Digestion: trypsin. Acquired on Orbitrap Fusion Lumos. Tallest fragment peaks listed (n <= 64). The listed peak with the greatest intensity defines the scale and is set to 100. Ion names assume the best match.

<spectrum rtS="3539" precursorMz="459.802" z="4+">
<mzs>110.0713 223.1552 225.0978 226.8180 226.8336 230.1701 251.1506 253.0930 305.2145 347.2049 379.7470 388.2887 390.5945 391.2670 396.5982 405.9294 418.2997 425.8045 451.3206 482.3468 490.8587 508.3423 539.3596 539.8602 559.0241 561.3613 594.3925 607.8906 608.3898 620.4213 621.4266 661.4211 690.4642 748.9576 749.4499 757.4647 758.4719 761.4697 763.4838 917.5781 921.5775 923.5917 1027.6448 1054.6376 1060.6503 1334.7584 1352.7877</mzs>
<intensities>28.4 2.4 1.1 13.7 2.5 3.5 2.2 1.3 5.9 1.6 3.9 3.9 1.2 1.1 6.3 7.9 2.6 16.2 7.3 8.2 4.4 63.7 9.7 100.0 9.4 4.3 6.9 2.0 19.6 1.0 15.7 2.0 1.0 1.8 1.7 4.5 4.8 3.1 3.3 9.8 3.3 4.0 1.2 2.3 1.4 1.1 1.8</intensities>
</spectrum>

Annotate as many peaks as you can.
110.0713 H immonium; 223.1552 HL-28 internal; 225.0978 DH-28 internal; 251.1506 HL internal; 253.0930 DH internal; 305.2145 whole tag; 379.7470 y4^2; 405.9294 b5^3; 418.2997 b1; 425.8045 b2^2; 451.3206 y1; 482.3468 b3^2; 508.3423 y2; 539.8602 b4^2; 608.3898 b5^2; 621.4266 y3; 661.4211 K(+304.21)LD internal

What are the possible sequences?
1. (+304.21)-LK(+304.21)LDHLGK(+304.21) (0.99)

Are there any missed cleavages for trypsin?
1 missed, following K2.

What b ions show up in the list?
b1, b2, b3, b4 and b5.

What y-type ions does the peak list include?
y1, y2, y3 and y4.

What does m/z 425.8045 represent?
The ion observed at m/z 425.8045 is b2^2. It represents the first 2 residues (LK), charge 2+.